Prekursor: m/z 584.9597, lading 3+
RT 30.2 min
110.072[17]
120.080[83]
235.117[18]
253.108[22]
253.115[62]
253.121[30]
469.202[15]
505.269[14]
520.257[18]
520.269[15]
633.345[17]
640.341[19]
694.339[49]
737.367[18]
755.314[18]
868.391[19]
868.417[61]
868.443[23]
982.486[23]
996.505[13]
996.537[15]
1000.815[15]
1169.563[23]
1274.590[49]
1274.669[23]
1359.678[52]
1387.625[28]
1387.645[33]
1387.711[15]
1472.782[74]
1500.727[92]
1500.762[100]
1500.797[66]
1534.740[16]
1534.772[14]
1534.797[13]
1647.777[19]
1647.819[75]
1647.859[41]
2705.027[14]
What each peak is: 1500.762 [b12], 120.080 [imm. F], 1647.819 [b13], 868.417 [b7], 1359.678 [a11], 1274.590 [b10], 694.339 [b11^2+], 1387.645 [b11], 253.121 [y2], 868.443 [y7-NH3], 755.314 [b6], 737.367 [internal PHNQFI], 235.117 [internal PH], 520.257 [internal IKM[Oxidation]M], 110.072 [imm. H], 1387.711 [y11], 996.505 [b8]
Putative peptide: MPHNQFIKM[Oxidation]MIIFS (confidence 55%) or MPHNQFIKMM[Oxidation]IIFS (confidence 45%)
The doubt is over which residue is modified.
Taxon: Homo sapiens

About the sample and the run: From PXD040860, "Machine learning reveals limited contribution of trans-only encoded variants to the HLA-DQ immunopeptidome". In terms of species, the sample is from Homo sapiens. Recorded for this sample: run type: fraction series; strain: IHW09013; material: HLA-homozygous B lymphoblastoid cells; medium: RPMI with 15% fetal bovine serum and sodium pyruvate; extract: HLA-DQ-bound peptides (SPVL3 antibody affinity eluate); fraction: RP-HPLC fraction 27. The analysis was done without digesting the sample with a protease. MS used: TripleTOF 5600.